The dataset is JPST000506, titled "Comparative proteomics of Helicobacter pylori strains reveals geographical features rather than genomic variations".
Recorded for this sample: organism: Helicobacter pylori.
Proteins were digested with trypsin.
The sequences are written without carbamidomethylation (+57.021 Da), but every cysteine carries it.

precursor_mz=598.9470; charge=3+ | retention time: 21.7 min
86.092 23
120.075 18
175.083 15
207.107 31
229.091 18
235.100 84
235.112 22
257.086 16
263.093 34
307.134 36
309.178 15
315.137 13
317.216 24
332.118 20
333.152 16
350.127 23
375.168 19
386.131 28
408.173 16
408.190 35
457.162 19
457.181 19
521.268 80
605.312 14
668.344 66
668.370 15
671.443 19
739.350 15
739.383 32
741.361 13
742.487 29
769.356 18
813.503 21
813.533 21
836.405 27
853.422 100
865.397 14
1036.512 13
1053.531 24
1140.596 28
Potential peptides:
#1 DFSFSASSLNAFLTCK, probability 0.90
Chemical formula: C80H119N19O26S
Monoisotopic mass: 1793.8294 Da
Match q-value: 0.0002
Precursor neutral mass: 1793.819 Da
Peak identities: y3 +TCK (408.190), y4 +L (521.268), y5 +F (668.344), y6 +A (739.383), y7 +N (853.422), y9 +SL (1053.531), y7-NH3 (836.405), y9-NH3 (1036.512), b3-H2O (332.118), a2 (235.112), int LTC (375.168)